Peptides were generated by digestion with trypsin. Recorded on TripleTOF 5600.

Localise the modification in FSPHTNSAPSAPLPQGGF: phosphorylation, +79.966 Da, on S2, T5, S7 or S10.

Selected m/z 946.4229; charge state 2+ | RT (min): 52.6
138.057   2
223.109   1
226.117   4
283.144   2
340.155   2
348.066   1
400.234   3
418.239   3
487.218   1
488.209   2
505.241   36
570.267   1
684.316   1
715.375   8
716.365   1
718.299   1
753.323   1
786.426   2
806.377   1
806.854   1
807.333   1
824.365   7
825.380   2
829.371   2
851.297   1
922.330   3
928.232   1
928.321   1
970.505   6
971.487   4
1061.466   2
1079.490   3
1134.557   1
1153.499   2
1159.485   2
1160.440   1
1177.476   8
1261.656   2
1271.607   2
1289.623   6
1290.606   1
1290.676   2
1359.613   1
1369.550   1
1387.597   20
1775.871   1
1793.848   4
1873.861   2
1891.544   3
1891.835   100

The modification is assigned to S7: FSPHTNS[+79.9663]APSAPLPQGGF. The observation of b5 at 570.267 and b6 at 684.316 is consistent with S7 and inconsistent with T5. On the basis of b7 at 851.297, b8 at 922.330 and y10 at 970.505, the site that fits is S7, not S10. Modification at S7 explains b5 at 570.267, b6 at 684.316 and y16(2+) at 829.371; modification at S2 does not.

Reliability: firm, 99%
Fragment annotation: p (1891.835) | y5 (505.241) | b13 (1387.597) | y7 (715.375) | b11 (1177.476) | b8-98 (824.365) | y10 (970.505) | b13-98 (1289.623) | int. PQ (226.117) | b8 (922.330) | b11-98 (1079.490) | y8 (786.426) | y5-17 (488.209) | y16(2+) (829.371) | b7-98 (753.323) | y2 (223.109) | b6 (684.316) | b15(2+) (806.854) | b11-17 (1160.440) | a13 (1359.613) | b5 (570.267) | b7 (851.297)